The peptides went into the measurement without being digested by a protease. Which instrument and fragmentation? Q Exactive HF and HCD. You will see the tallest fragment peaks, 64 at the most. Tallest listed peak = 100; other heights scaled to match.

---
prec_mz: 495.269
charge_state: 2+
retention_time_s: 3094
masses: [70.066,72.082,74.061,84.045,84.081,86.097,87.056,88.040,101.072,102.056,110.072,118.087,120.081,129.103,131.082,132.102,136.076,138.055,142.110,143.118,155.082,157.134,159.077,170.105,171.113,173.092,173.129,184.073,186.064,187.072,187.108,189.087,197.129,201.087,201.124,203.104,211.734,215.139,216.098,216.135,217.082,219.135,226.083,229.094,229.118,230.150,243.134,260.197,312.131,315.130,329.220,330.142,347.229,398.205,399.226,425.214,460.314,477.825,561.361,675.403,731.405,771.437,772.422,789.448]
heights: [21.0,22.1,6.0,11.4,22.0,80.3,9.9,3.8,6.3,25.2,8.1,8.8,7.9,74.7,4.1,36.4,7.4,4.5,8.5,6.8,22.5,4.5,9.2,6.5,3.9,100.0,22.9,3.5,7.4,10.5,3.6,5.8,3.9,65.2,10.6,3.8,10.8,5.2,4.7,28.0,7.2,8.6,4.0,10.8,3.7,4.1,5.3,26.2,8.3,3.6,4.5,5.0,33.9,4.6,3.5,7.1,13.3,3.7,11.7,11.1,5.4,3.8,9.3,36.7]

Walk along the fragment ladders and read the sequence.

Taking the precursor at m/z 495.269 with its charge of 2+, we get a neutral mass of 988.523 Da.

y ions in order from the C-terminus, measured from water plus a proton (19.018):
y1 132.102: +113.084 = L/I
y2 260.197: +128.095 = K
y3 347.229: +87.032 = S
y4 460.314: +113.085 = L/I
y5 561.361: +101.047 = T
y6 675.403: +114.042 = N
y7 789.448: +114.045 = N
Subtract the last y ion from the whole peptide (MH+): 200.08 = possibly A + E (order not shown)

Series: b; read from: N-terminus; start: a proton (1.007):
b2 201.087: +200.080 = possibly A + E, or C + P (order not shown)
b3 315.130: +114.043 = N

That gives (200.080 Da)NNTLSKL; these steps do not settle the rest. L stands for leucine or isoleucine, which have the same mass.

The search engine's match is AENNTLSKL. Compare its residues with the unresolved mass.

- AE: calculated 200.080, observed 200.080
Peptide mass: 988.519 Da (calculated).

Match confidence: 99%
Annotated peaks: 74.06 (T immonium), 84.05 (E-H2O immonium), 84.08 (K-NH3 immonium), 86.10 (L/I immonium), 87.06 (N immonium), 102.06 (E immonium), 132.10 (y1), 173.09 (a2), 173.13 (internal LS-CO), 197.13 (internal TL-H2O), 201.09 (b2), 201.12 (internal LS), 215.14 (internal TL), 216.10 (internal NT), 216.14 (internal SK), 229.09 (internal NN), 260.20 (y2), 312.13 (internal NNT-H2O), 315.13 (b3), 329.22 (y3-H2O), 330.14 (internal NNT), 347.23 (y3), 460.31 (y4), 561.36 (y5), 675.40 (y6), 771.44 (y7-H2O), 772.42 (y7-NH3), 789.45 (y7)